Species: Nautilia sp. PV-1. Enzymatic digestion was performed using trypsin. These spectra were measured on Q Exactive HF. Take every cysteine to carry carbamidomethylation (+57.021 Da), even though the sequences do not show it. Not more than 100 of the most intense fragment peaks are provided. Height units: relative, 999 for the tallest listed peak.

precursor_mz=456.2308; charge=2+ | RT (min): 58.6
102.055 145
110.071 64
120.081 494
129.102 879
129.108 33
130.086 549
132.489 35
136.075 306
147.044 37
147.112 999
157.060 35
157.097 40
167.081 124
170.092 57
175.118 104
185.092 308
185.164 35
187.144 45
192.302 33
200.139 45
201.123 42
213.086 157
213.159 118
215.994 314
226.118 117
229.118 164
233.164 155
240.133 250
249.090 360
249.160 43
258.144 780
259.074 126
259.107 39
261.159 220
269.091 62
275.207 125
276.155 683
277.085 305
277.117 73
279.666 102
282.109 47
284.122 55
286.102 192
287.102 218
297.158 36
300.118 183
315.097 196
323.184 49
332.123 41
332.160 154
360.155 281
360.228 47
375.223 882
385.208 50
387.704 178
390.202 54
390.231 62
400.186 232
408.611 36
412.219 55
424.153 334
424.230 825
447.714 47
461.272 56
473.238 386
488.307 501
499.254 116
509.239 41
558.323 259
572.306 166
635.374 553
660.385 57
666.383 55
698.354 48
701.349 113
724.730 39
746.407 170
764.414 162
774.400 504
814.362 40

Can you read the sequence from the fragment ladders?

Precursor (2+) at m/z 456.2308: neutral mass 910.447 Da.

y ions in order from the C-terminus, measured from water plus a proton (19.018):
y1 147.112: +128.094 = K
y2 276.155: +129.043 = E
y3 375.223: +99.068 = V
y4 488.307: +113.084 = L/I
y5 635.374: +147.067 = F
y6 764.414: +129.040 = E
Step from the last y ion to MH+: 147.04 = M(+15.99)

b series, reading in from the N-terminus, initial value a proton (1.007):
b2 277.085: +276.078 = a gap that may be E + M(+15.99) (this step gives no order)
b3 424.153: +147.068 = F

This spectrum was matched to M[Oxidation]EFIVEK, which has a computed mass of 910.447 Da. The ladders do not distinguish L from I.

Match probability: 99%
Peak assignments: y1 at 147.112, y3 at 375.223, y1-H2O at 129.102, parent-CH4SO++ at 424.230, y2-H2O at 258.144, y2 at 276.155, y5 at 635.374, y1-NH3 at 130.086, y4 at 488.307, imm(F) at 120.081, b4-CH4SO at 473.238, a2 at 249.090, b3 at 424.153, b2 at 277.085, b3-CH4SO at 360.155, internal-FI at 261.159, y6-H2O at 746.407, b5-CH4SO at 572.306, internal-VE at 229.118, y6 at 764.414, b2-CH4SO at 213.086, internal-FI-CO at 233.164, imm(E) at 102.055, b2-H2O at 259.074, internal-IV at 213.159, b6-CH4SO at 701.349, internal-EF at 277.117, internal-EFI at 390.202, internal-FIV at 360.228, parent-NH3++ at 447.714, internal-VE-CO at 201.123, internal-EF-H2O at 259.107, internal-IV-CO at 185.164